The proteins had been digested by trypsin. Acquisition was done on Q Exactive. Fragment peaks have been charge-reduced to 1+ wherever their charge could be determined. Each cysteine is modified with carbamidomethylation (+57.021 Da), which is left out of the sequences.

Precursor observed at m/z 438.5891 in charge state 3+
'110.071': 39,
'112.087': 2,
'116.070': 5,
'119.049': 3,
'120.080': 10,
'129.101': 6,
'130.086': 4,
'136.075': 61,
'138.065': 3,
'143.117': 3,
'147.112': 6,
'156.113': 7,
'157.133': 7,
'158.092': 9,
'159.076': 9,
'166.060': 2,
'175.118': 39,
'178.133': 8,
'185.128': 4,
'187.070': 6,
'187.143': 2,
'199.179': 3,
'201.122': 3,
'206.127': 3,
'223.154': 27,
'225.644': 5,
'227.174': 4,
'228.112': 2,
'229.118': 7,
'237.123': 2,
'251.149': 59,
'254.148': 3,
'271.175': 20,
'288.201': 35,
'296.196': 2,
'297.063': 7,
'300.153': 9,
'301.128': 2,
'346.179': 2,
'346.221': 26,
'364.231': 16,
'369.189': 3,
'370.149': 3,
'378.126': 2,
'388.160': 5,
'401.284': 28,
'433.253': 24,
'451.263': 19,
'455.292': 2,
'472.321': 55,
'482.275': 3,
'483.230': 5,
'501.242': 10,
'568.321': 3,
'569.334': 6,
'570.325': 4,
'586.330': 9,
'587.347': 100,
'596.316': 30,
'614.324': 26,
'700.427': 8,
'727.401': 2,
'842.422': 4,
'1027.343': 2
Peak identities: {"y5": 587.347, "immonium Y": 136.075, "b2": 251.149, "y4": 472.321, "y1": 175.118, "immonium H": 110.071, "y2": 288.201, "b5-H2O": 596.316, "y3": 401.284, "a2": 223.154, "b3-H2O": 346.221, "b5": 614.324, "b4-H2O": 433.253, "y2-NH3": 271.175, "b4": 451.263, "b3": 364.231, "a5": 586.330, "y1-NH3": 158.092, "int DA-CO": 159.076, "int LDA": 300.153, "y6": 700.427, "int AI-CO": 157.133, "int LD": 229.118, "y5-H2O": 569.334, "int DA": 187.070, "int LL": 227.174, "int AI": 185.128, "b10++": 570.325, "int LL-CO": 199.179, "int LS": 201.122, "immonium R-NH3": 112.087, "y4-NH3": 455.292, "b6": 727.401}
Sequences that fit:
1. HLLSYLDAILR [almost certain, 99%]
Modified residues: none
Formula: C61H100N16O16
Monoisotopic mass: 1312.7503 Da
Error: -3.7 ppm
Share of listed intensity explained: 85%
Bond coverage: 9 of 10
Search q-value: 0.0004
Measured neutral mass: 1312.745 Da
Order not shown by the fragments: H1-L2